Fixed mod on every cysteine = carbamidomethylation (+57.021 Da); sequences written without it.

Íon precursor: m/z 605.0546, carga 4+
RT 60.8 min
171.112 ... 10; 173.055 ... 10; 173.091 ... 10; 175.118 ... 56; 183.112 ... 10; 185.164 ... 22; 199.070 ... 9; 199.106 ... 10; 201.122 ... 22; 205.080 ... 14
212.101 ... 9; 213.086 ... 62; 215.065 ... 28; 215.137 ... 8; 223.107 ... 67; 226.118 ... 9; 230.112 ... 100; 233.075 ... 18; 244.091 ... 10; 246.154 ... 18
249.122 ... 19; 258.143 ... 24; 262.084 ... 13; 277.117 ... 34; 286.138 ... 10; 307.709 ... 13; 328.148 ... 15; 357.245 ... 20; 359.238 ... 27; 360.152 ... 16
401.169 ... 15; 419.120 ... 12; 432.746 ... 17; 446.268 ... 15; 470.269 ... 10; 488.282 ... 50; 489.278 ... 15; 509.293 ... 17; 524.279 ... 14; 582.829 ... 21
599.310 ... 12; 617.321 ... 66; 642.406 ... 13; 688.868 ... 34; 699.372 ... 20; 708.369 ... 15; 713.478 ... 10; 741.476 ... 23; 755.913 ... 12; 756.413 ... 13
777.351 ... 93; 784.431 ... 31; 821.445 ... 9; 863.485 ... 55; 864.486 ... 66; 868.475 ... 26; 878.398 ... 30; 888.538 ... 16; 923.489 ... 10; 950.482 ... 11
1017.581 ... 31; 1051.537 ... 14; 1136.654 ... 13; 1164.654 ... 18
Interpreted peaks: {"y1": 175.12, "y2": 246.15, "y3": 359.24, "int. FPD": 360.15, "int. CEE": 419.12, "y4-H2O": 470.27, "y4": 488.28, "b8^2": 509.29, "b9^2": 582.83, "y5-H2O": 599.31, "y5": 617.32, "b5": 642.41, "b11^2": 688.87, "a6": 713.48, "b6": 741.48, "y6": 777.35, "y7": 878.40, "b7": 888.54, "b8": 1017.58, "a9": 1136.65, "b9": 1164.65}
Putative peptide: KRFPLVFEFPDYTCEELAR (near certain, 99%)
Error: +0.3 ppm
Explained intensity: 39%
Cleavages seen: 13 of 18
Organism: Phaeodactylum tricornutum
Order not fixed by the main ion series: K1-L5, P10-D11

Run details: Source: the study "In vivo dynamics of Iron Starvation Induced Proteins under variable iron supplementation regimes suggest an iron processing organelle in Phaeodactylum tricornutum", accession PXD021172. Taxonomy: Phaeodactylum tricornutum. Recorded for this sample: material: cells. The proteins had been digested by trypsin. What were the spectra measured on? Q Exactive Plus.